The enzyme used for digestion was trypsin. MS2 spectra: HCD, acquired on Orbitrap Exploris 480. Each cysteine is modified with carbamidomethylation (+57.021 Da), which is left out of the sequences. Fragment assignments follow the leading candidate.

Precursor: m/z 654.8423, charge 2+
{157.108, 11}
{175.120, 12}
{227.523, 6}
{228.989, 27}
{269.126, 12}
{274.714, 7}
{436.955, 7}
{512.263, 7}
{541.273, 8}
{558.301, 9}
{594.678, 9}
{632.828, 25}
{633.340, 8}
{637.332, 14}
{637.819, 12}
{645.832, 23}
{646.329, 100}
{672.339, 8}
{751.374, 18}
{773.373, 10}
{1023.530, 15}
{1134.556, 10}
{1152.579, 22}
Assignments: y1-H2O = 157.108; y1 = 175.120; b2-NH3 = 269.126; y9²⁺ = 512.263; y5-NH3 = 541.273; y5 = 558.301; b5 = 637.332; precursor-H2O²⁺ = 645.832; precursor-NH3²⁺ = 646.329; y6 = 672.339; b6 = 751.374; y9 = 1023.530; b10 = 1134.556; y10 = 1152.579
Best match: REHLTNPTQGR (prob. 99%)
PTMs: none
Error: +0.5 ppm
Explained intensity: 71%
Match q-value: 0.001
Stretches of unproven order: H3-T5, P7-G10